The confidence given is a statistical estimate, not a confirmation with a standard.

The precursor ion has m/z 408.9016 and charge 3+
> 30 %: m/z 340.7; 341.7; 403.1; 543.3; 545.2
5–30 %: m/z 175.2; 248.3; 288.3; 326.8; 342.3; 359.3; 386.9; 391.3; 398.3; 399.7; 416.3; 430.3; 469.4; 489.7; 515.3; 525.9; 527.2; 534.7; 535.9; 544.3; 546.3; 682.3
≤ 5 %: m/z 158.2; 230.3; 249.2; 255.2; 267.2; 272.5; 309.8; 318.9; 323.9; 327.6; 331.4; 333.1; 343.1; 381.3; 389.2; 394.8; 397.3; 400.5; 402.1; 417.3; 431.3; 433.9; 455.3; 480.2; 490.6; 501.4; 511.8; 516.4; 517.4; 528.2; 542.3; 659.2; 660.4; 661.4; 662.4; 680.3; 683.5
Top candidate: (+229.16)-EAIHEQLR
Estimated confidence: 99%
PTMs: a TMT 6/10/11-plex tag on the N-terminus
Monoisotopic mass: 1223.6825 Da
Mass error: +0.4 ppm
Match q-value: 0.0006
From protein: Small-subunit processome (PAPYR_8964, A0ABQ8UCZ9)
Residues: 250-257
Residues whose order the peaks leave open: none
Annotation:
m/z 175.2: y1
m/z 288.3: y2
m/z 416.3: y3
m/z 545.2: y4
m/z 682.3: y5
m/z 341.7: y5^2
m/z 433.9: y7^2
m/z 359.3: b1
m/z 430.3: b2
m/z 543.3: b3
m/z 680.3: b4
m/z 340.7: b4^2
m/z 469.4: b6^2
m/z 525.9: b7^2
m/z 662.4: b4-18
m/z 403.1: p-18^3
m/z 417.3: y3 iso1
m/z 431.3: b2 iso1
m/z 544.3: b3 iso1
m/z 546.3: y4 iso1
m/z 683.5: y5 iso1

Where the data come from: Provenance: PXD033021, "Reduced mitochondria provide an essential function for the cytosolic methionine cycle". Species: Paratrimastix pyriformis. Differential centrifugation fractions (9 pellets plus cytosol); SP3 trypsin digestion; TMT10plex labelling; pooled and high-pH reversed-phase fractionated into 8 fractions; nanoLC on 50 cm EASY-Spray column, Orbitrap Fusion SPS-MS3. The protein sample was treated with trypsin for digestion. The spectra come from Orbitrap Fusion, and fragmentation was by CID. Fragments were measured at unit resolution, so match them within 0.5 m/z.